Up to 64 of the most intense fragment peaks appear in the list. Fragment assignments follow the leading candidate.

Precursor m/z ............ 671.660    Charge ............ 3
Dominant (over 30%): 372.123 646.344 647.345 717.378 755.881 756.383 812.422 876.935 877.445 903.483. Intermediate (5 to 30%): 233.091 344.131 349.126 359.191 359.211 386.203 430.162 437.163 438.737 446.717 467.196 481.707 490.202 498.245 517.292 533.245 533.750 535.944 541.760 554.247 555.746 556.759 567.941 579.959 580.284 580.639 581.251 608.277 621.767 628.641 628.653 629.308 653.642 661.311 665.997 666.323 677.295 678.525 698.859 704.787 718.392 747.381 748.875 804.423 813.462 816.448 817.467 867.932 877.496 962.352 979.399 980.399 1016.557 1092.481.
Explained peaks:
233.091,a2
359.191,y6++
372.123,b3-H2O
386.203,y3-H2O
490.202,b8-H2O++
517.292,y4
555.746,b9++
628.641,y16+++
629.308,y5-NH3
646.344,y5
698.859,y12++
717.378,y6
755.881,y13++
756.383,y13++ isotope
812.422,y14++
816.448,y7
867.932,y15-H2O++
876.935,y15++
903.483,y8
979.399,b8-H2O
980.399,b8-H2O isotope
1016.557,y9
1092.481,b9-H2O
Peptide call: EMEINDHQLSVAELEQK
Assignment confidence: almost certain
Also possible: none in contention
Chemical formula: C84H137N23O32S | Calculated monoisotopic mass: 2011.9521 Da | Share of listed intensity explained: 55% | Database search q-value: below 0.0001 | Order not fixed by the main ion series: D6-Q8, L14-K17

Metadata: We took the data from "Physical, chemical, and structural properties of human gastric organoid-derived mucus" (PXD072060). The study's record names Homo sapiens and Sus scrofa domesticus. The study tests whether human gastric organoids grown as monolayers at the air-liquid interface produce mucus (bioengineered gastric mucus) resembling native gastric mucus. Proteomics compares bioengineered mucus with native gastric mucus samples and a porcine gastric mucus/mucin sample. Protein cleavage by trypsin. The instrument used was Bruker Daltonics timsTOF series.